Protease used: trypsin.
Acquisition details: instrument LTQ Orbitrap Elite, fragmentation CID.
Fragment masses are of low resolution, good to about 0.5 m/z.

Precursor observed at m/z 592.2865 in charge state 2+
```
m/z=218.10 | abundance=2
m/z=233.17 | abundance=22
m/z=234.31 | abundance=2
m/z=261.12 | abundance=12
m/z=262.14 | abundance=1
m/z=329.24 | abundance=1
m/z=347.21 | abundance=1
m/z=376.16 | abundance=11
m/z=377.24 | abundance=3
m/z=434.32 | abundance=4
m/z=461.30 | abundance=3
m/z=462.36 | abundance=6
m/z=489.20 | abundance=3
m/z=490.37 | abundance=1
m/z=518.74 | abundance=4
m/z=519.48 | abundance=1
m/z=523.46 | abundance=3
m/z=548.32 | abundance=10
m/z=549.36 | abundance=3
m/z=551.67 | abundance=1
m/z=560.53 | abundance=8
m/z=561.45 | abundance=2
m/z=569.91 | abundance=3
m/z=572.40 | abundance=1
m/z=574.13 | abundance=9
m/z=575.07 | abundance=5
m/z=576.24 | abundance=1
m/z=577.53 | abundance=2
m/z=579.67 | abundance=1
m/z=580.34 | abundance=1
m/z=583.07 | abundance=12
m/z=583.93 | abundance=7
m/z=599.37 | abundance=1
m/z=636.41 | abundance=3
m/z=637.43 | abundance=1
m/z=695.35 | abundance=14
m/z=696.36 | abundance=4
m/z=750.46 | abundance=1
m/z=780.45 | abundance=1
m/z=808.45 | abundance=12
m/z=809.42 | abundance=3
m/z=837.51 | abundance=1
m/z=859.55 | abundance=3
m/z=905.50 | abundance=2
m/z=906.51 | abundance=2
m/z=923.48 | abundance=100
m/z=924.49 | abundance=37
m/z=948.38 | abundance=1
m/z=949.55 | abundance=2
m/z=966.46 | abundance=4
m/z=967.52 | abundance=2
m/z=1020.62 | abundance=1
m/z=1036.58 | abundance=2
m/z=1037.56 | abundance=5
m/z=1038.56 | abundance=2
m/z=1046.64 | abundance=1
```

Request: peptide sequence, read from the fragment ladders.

Neutral mass 1182.558 Da (precursor m/z 592.2865, 2+).

The y series goes from the C-terminus, and its starting value is water plus a proton (19.018):
y ion 434.32: +415.30 = an open gap
y ion 548.32: +114.00 = N
y ion 695.35: +147.03 = maybe F, or M(+15.99)
y ion 808.45: +113.10 = L/I
y ion 923.48: +115.03 = D
y ion 1036.58: +113.10 = L/I
Beyond the last y ion, up to the whole peptide (MH+): 146.99 = F

b-ion series, N-terminus onward, starting at 1.007 (a proton):
b2 261.12: +260.11 = a gap that may be E + M, or F + L/I, or L/I + M(+15.99), or P + Y (this step gives no order)
b3 376.16: +115.04 = D
b4 489.20: +113.04 = L/I
b5 636.41: +147.21 = maybe F, or M(+15.99)
b ion 966.46: +330.05 = an open gap
b ion 1037.56: +71.10 = A
Spacing between the final b ion and MH+ minus water: 128.00 = K/Q

b 966.46 plus y 434.32 differs from the neutral mass plus two protons by 216.21 = a gap that may be C + L/I, or D + T, or E + S (this step gives no order)

Reading, N- to C-terminus: FLDL<gap 147.21>N<gap 216.21>A(K/Q) (unresolved stretches are given as masses). Mass does not tell L from I, so L stands for either.

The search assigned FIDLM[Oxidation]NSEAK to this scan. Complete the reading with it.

147.21: M[Oxidation], 147.035 by calculation
216.21: SE, 216.075 by calculation
Total: 1182.559 Da calculated, 1182.558 Da from the precursor.

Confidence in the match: firm, 99%
Ions assigned:
| m/z | ion |
|---|---|
| 233.17 | a2 |
| 261.12 | b2 |
| 376.16 | b3 |
| 377.24 | b3 M+1 |
| 434.32 | y4 |
| 461.30 | a4 |
| 462.36 | y8++ |
| 489.20 | b4 |
| 490.37 | b4 M+1 |
| 518.74 | y9++ |
| 548.32 | y5 |
| 549.36 | y5 M+1 |
| 583.07 | p-H2O++ |
| 636.41 | b5 |
| 637.43 | b5 M+1 |
| 695.35 | y6 |
| 696.36 | y6 M+1 |
| 808.45 | y7 |
| 906.51 | y8-NH3 |
| 923.48 | y8 |
| 924.49 | y8 M+1 |
| 966.46 | b8 |
| 967.52 | b8 M+1 |
| 1036.58 | y9 |
| 1037.56 | b9 |
| 1038.56 | b9 M+1 |